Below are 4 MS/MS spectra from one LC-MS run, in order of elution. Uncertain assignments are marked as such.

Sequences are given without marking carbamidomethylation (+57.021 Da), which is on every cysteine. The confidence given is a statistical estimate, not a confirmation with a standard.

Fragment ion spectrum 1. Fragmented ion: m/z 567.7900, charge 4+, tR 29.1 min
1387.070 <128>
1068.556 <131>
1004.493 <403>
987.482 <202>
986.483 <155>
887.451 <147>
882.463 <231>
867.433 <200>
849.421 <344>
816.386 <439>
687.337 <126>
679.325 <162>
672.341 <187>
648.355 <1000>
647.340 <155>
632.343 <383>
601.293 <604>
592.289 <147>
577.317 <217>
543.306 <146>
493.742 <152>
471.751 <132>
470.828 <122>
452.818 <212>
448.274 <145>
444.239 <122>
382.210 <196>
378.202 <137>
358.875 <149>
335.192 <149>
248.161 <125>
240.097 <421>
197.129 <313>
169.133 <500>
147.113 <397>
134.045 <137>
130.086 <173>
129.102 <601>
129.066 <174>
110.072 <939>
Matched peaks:
  110.072 imm(H)
  129.102 y1-H2O
  130.086 y1-NH3
  147.113 y1
  169.133 int. PV-CO
  197.129 int. PV
  240.097 b2-H2O
  248.161 y2
  335.192 y3
  448.274 y4
  493.742 b8-H2O²⁺
  577.317 y5
  592.289 b10-NH3²⁺
  648.355 y6
  849.421 b7-H2O
  867.433 b7
  882.463 y8
  986.483 b8-H2O
  987.482 b8-NH3
  1004.493 b8
Proposed sequence: EQDQRPLHPVAN[+0.9840]PHAEISTK
Confidence in the match: 55%
Next best: EQDQRPLHPVANPHAEISTK isolated at M+1 (confidence 35%)
Species: Homo sapiens; Measured neutral mass: 2267.131 Da

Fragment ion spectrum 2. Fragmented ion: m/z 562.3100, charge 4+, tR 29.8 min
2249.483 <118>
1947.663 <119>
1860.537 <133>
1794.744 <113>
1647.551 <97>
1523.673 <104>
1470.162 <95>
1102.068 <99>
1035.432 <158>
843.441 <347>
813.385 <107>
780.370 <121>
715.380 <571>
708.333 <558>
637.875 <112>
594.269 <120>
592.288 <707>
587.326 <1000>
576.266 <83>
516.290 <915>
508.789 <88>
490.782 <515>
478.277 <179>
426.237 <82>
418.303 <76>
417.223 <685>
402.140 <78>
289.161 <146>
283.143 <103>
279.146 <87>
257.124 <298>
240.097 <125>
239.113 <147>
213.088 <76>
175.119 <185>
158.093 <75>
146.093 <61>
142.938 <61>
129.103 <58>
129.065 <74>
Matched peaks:
  158.093 y1-NH3
  175.119 y1
  257.124 int. QQ
  289.161 y2
  417.223 y3
  516.290 y4
  587.326 y5
  637.875 b11²⁺
  715.380 y6
  843.441 y7
Proposed sequence: KRPAPQQIQQVQQQAVQNR isolated at M+1
Confidence in the match: 45%
Next best: KRPAPQQIQQVQ[+0.9840]QQAVQNR (confidence 25%); KRPAPQQIQ[+0.9840]QVQQQAVQNR (confidence 5%); KRPAPQQIQQ[+0.9840]VQQQAVQNR (confidence 5%)
Measured neutral mass: 2245.211 Da (M+1 peak)

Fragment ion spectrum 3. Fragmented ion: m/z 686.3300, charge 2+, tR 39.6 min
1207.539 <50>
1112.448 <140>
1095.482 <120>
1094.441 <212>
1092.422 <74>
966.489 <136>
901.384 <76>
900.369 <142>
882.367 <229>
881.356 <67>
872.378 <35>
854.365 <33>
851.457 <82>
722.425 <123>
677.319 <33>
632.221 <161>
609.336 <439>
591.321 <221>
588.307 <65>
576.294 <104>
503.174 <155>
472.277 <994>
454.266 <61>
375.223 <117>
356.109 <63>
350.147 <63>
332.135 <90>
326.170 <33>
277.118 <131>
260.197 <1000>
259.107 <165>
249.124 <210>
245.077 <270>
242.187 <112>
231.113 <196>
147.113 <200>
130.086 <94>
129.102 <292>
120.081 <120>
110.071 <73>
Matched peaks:
  110.071 imm(H)
  120.081 imm(F)
  129.102 y1-H2O
  130.086 y1-NH3
  147.113 y1
  242.187 y2-H2O
  245.077 int. ED
  249.124 a2
  259.107 b2-H2O
  260.197 y2
  277.118 b2
  326.170 int. PDL
  350.147 int. HPD
  375.223 y3
  454.266 y4-H2O
  472.277 y4
  503.174 b4-H2O
  591.321 y5-H2O
  609.336 y5
  632.221 b5-H2O
  677.319 p-H2O²⁺
  722.425 y6
  851.457 y7
  872.378 a7
  882.367 b7-H2O
  900.369 b7
  966.489 y8
  1094.441 b9-H2O
  1112.448 b9
Proposed sequence: Q[+0.9840]FEDELHPDLK
Confidence in the match: 90%
Formula: C61H90N14O22; Explained intensity: 87%; Bonds covered: 9 of 10; Species: Homo sapiens; Measured neutral mass: 1370.645 Da

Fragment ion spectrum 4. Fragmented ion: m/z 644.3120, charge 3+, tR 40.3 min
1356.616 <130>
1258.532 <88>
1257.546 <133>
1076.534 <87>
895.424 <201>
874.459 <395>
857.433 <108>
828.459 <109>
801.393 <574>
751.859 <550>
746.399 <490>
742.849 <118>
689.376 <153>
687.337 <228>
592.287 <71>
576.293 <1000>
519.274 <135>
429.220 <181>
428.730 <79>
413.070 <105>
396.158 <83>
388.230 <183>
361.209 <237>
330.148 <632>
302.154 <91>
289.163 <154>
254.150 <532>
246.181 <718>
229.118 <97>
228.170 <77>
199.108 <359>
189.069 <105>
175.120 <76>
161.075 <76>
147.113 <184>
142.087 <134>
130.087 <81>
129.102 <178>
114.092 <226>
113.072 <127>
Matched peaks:
  114.092 a1
  129.102 y1-H2O
  130.087 y1-NH3
  142.087 b1
  147.113 y1
  161.075 int. GM-CO
  189.069 int. GM
  199.108 b2
  228.170 y2-H2O
  229.118 int. VE
  246.181 y2
  302.154 a3
  330.148 b3
  361.209 y3
  429.220 b4
  687.337 y12²⁺
  742.849 y13-H2O²⁺
  751.859 y13²⁺
  801.393 y14²⁺
  828.459 y7
  895.424 y16²⁺
  1356.616 b12
Proposed sequence: [+42.0106]-VGMVETNSQDRPVDDVK
Confidence in the match: 99%
Formula: C79H131N23O31S; Explained intensity: 57%; Bonds covered: 10 of 16; Species: Homo sapiens; Measured neutral mass: 1929.914 Da

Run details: Species sampled: Homo sapiens. Protease: trypsin. The fragments were produced by HCD.